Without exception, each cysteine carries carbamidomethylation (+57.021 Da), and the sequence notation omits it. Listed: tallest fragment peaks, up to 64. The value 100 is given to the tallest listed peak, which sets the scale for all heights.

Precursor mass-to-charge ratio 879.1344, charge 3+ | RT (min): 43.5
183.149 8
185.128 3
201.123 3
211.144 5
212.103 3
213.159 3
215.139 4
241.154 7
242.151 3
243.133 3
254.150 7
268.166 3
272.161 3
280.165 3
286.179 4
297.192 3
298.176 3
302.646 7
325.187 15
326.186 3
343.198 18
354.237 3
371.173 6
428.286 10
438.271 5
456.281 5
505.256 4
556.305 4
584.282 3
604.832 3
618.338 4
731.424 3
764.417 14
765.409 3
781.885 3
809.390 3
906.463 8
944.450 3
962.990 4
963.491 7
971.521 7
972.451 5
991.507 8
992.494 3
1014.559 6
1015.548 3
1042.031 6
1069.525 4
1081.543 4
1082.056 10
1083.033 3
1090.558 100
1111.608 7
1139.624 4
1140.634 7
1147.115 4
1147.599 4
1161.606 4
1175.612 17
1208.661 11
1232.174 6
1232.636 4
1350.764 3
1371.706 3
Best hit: TALGLPTGPNADRYPPPWLIAMQR [99%]
PTMs: none
Calculated monoisotopic mass: 2634.3741 Da
Precursor mass error: +2.8 ppm
Matched intensity: 68%
Bond coverage: 13 of 23
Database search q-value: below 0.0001
From protein: Splicing factor 3b subunit 2 (EmuJ_000523600, A0A068Y0G3)
Taxon: Echinococcus multilocularis
Neutral mass: 2634.381 Da
Stretches of unproven order: T1-L3, P9-D12, R13-Y14, P17-W18, A21-R24
Fragment ions:
- LP-CO internal, 183.149
- AL internal, 185.128
- LP internal, 211.144
- PN internal, 212.103
- ALG internal, 242.151
- b3-H2O, 268.166
- b3, 286.179
- b4-H2O, 325.187
- b4, 343.198
- a5, 428.286
- b5-H2O, 438.271
- b5, 456.281
- y4, 505.256
- y9++, 556.305
- y10++, 604.832
- y5, 618.338
- y6, 731.424
- y12++, 764.417
- y16++, 962.990
- y16++ 13C, 963.491
- y17++, 991.507
- y8, 1014.559
- y18++, 1042.031
- y19-H2O++, 1081.543
- y19-NH3++, 1082.056
- y19++, 1090.558
- y9, 1111.608
- y20++, 1147.115
- y21++, 1175.612
- y10, 1208.661

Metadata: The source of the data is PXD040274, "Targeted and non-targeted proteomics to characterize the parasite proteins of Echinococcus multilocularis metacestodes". Source organism: Echinococcus multilocularis. Recorded for this sample: material: metacestode vesicle tissue; method: nanoLC C18, Q Exactive, data-dependent label-free. Peptides were produced with trypsin as the protease. Fragmentation method: HCD.